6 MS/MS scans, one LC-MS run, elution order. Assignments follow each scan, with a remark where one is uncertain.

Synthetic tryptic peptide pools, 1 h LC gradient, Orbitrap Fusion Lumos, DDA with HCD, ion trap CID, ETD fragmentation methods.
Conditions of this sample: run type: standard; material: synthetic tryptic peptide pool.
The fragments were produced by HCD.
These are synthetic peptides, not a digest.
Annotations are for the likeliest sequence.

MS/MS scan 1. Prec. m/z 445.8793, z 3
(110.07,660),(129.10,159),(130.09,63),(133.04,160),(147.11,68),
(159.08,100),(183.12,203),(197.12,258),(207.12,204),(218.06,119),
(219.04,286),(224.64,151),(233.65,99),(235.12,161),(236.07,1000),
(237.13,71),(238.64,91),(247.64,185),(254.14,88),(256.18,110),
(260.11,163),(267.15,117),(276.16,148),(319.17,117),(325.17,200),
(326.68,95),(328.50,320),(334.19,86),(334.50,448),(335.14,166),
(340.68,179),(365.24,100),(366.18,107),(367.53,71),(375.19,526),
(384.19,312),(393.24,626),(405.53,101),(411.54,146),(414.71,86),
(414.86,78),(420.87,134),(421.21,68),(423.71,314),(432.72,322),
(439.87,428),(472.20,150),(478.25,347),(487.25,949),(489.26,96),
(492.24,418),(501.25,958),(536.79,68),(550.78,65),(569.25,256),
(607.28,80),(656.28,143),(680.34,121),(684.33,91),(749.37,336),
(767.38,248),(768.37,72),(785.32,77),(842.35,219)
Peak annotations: [(110.07, "Imm-H"), (133.04, "Imm-C(cam)"), (159.08, "internal-TG"), (197.12, "b3(2+)"), (207.12, "internal-PH-CO"), (218.06, "y2-H2O"), (235.12, "internal-PH"), (236.07, "y2"), (237.13, "internal-VH"), (238.64, "b4-H2O(2+)"), (247.64, "b4(2+)"), (256.18, "b2"), (260.11, "internal-VC(+57.02)"), (267.15, "b5-H2O(2+)"), (276.16, "b5(2+)"), (334.19, "internal-PHV"), (335.14, "y3"), (340.68, "b6(2+)"), (365.24, "a3"), (375.19, "b7-H2O(2+)"), (384.19, "b7(2+)"), (393.24, "b3"), (423.71, "b8-H2O(2+)"), (432.72, "b8(2+)"), (439.87, "parent-H2O(3+)"), (472.20, "y4"), (492.24, "b9-H2O(2+)"), (501.25, "b9(2+)"), (550.78, "b10(2+)"), (569.25, "y5"), (656.28, "y6"), (680.34, "b6"), (749.37, "b7-H2O"), (767.38, "b7"), (768.37, "b7 13C"), (785.32, "y7"), (842.35, "y8")]
Possible identities:
- RVHTGESPHVC(+57.02)G - 99%
Cleavages seen: 9 of 11; Observed mass: 1334.616 Da; Residues the ladder does not order: R1-V2, C11-G12

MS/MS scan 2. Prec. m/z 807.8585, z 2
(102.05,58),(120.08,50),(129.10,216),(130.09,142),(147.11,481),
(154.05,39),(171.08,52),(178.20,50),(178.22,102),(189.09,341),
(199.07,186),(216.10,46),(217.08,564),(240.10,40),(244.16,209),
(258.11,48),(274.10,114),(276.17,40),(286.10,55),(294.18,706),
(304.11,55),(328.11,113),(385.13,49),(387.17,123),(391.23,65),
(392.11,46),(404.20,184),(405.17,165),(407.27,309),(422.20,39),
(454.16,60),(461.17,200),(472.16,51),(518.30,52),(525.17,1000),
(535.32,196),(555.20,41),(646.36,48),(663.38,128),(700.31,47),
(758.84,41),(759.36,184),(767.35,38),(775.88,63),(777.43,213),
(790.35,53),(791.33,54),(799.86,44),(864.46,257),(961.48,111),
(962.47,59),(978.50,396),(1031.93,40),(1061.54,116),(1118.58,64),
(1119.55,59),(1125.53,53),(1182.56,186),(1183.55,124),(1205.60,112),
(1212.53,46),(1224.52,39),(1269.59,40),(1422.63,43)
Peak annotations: [(102.05, "a1"), (120.08, "Imm-F"), (129.10, "y1-H2O"), (130.09, "y1-NH3"), (147.11, "y1"), (189.09, "a2"), (199.07, "b2-H2O"), (217.08, "b2"), (274.10, "internal-SEG"), (276.17, "y2-H2O"), (294.18, "y2"), (328.11, "b3-H2O"), (407.27, "y3"), (472.16, "b5-H2O"), (518.30, "y4-NH3"), (535.32, "y4"), (646.36, "y5-NH3"), (663.38, "y5"), (864.46, "y7"), (961.48, "y8-NH3"), (962.47, "y8-NH3 13C"), (978.50, "y8"), (1061.54, "y9-CH4SO"), (1125.53, "y9"), (1205.60, "y11-CH4SO"), (1269.59, "y11")]
Possible identities:
- ESEGSM(+15.99)NSNQQLFK - 99%
Cleavages seen: 10 of 13; Observed mass: 1613.702 Da; Residues the ladder does not order: E1-S2, G4-S5, S8-N9

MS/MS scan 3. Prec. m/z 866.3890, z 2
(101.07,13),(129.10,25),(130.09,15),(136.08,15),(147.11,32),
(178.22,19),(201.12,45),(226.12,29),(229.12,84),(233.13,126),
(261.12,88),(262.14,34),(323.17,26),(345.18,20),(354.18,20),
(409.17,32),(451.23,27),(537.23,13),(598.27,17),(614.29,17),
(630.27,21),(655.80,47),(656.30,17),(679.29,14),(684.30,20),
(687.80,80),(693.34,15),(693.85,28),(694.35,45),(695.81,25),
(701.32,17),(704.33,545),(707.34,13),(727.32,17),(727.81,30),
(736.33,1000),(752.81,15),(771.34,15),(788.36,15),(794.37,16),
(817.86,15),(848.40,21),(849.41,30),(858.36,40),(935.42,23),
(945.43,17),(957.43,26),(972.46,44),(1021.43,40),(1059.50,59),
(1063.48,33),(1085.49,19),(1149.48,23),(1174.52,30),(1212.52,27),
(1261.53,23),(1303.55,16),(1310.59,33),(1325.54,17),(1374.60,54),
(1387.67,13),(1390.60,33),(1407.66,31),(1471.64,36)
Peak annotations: [(101.07, "Imm-Q"), (129.10, "y1-H2O"), (130.09, "y1-NH3"), (136.08, "Imm-Y"), (147.11, "y1"), (226.12, "internal-PQ"), (233.13, "a2"), (261.12, "b2"), (262.14, "y2"), (323.17, "internal-PPQ"), (345.18, "y3-CH4SO"), (354.18, "internal-PQQ"), (409.17, "y3"), (451.23, "internal-PPQQ"), (537.23, "y4"), (614.29, "internal-PPQQY"), (630.27, "y10-H2O(2+)"), (655.80, "y11-CH4SO(2+)"), (656.30, "y11-CH4SO(2+) 13C"), (679.29, "y11-NH3(2+)"), (684.30, "y5"), (687.80, "y11(2+)"), (693.34, "b6-H2O"), (701.32, "internal-PPQQYS"), (704.33, "y12-CH4SO(2+)"), (707.34, "y6-CH4SO"), (727.32, "y12-H2O(2+)"), (727.81, "y12-NH3(2+)"), (736.33, "y12(2+)"), (771.34, "y6"), (794.37, "y7-CH4SO"), (817.86, "y13(2+)"), (858.36, "y7"), (957.43, "y8-CH4SO"), (1021.43, "y8"), (1085.49, "y9-CH4SO"), (1149.48, "y9"), (1310.59, "y11-CH4SO"), (1374.60, "y11"), (1407.66, "y12-CH4SO"), (1471.64, "y12")]
Possible identities:
- PYPPQQYSSFQM(+15.99)DK - 99%
Cleavages seen: 12 of 13; Observed mass: 1730.763 Da; Residues the ladder does not order: P4-Q5

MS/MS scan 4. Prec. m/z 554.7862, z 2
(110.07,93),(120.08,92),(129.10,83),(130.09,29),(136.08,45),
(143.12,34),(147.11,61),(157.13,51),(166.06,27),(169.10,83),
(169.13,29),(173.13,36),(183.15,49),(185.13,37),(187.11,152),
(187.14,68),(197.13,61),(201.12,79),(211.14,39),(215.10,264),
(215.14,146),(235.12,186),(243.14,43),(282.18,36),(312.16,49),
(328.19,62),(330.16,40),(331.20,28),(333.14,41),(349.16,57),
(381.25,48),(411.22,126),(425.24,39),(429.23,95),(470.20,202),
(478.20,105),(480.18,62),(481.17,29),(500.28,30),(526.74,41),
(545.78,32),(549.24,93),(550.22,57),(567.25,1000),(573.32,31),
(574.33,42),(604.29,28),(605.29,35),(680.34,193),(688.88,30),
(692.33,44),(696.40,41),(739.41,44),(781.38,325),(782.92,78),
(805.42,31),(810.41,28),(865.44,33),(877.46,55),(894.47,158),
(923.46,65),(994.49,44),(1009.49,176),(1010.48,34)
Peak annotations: [(110.07, "Imm-H"), (183.15, "internal-LP-CO"), (187.11, "a2"), (187.14, "internal-IT-CO"), (197.13, "internal-IT-H2O"), (211.14, "internal-LP"), (215.10, "b2"), (215.14, "internal-IT"), (235.12, "internal-PH"), (312.16, "internal-DIT-H2O"), (328.19, "b3"), (330.16, "internal-DIT"), (333.14, "y3"), (349.16, "internal-PHN"), (411.22, "b4-H2O"), (429.23, "b4"), (470.20, "y4"), (478.20, "internal-PHNE"), (545.78, "parent-H2O(2+)"), (549.24, "y5-H2O"), (550.22, "y5-NH3"), (567.25, "y5"), (680.34, "y6"), (781.38, "y7"), (894.47, "y8"), (1009.49, "y9"), (1010.48, "y9 13C")]
Possible identities:
- VDITLPHNEA - 99%
Cleavages seen: 7 of 9; Observed mass: 1107.558 Da; Residues the ladder does not order: N8-A10

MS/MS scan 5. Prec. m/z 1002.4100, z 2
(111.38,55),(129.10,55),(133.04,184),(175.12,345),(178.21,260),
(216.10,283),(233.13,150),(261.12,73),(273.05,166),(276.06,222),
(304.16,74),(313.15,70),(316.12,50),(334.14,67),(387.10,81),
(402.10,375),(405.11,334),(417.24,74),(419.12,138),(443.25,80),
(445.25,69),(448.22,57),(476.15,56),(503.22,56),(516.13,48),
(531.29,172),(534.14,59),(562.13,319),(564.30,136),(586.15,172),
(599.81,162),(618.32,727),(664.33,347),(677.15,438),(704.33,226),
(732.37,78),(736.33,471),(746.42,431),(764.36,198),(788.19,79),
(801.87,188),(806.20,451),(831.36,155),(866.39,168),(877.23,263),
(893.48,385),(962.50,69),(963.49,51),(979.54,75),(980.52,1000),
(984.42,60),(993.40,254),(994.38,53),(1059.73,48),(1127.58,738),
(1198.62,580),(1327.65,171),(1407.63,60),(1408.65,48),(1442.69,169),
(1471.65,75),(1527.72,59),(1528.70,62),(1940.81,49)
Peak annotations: [(133.04, "Imm-C(cam)"), (175.12, "y1"), (273.05, "b2"), (276.06, "internal-C(+57.02)D"), (304.16, "y2"), (316.12, "internal-DEA"), (387.10, "internal-EC(+57.02)D-H2O"), (402.10, "b3"), (405.11, "internal-EC(+57.02)D"), (417.24, "y3"), (419.12, "internal-EEC(+57.02)"), (476.15, "internal-C(+57.02)DEA"), (531.29, "y4"), (534.14, "internal-EEC(+57.02)D"), (562.13, "b4"), (564.30, "y9(2+)"), (599.81, "y10(2+)"), (618.32, "y5"), (664.33, "y11(2+)"), (677.15, "b5"), (746.42, "y6"), (801.87, "y13(2+)"), (806.20, "b6"), (877.23, "b7"), (893.48, "y7"), (962.50, "y8-H2O"), (963.49, "y8-NH3"), (980.52, "y8"), (993.40, "parent-H2O(2+)"), (1127.58, "y9"), (1198.62, "y10"), (1327.65, "y11"), (1442.69, "y12")]
Possible identities:
- C(+39.99)EEC(+57.02)DEAFSFKSNLER - 75%
Observed mass: 2002.805 Da

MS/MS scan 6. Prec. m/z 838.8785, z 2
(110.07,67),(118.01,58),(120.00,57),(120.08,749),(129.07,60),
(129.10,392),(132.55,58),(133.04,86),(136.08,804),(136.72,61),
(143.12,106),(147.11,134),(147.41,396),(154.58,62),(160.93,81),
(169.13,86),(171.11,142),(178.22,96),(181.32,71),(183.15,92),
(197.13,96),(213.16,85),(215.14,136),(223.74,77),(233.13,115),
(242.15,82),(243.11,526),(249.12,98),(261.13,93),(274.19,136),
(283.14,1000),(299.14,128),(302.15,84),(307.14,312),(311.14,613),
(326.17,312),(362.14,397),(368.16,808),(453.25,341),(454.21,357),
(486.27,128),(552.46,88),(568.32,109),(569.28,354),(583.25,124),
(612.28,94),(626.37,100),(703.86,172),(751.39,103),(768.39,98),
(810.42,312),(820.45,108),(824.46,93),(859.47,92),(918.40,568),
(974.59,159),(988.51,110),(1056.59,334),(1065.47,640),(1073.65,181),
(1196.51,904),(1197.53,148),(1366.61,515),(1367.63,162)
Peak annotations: [(120.08, "Imm-F"), (129.10, "y1-H2O"), (133.04, "Imm-C(cam)"), (136.08, "Imm-Y"), (143.12, "internal-GI-CO"), (147.11, "y1"), (171.11, "internal-GI"), (249.12, "internal-TF"), (283.14, "a2"), (302.15, "internal-GIM"), (307.14, "y2"), (311.14, "b2"), (368.16, "b3"), (454.21, "y3"), (583.25, "y4"), (612.28, "b5"), (918.40, "y7"), (1065.47, "y8"), (1196.51, "y9"), (1197.53, "y9 13C"), (1366.61, "y11"), (1367.63, "y11 13C")]
Possible identities:
- YFGIMFSTFEFC(+57.02)K - 99%
Cleavages seen: 9 of 12; Observed mass: 1675.742 Da; Residues the ladder does not order: Y1-F2, S7-F9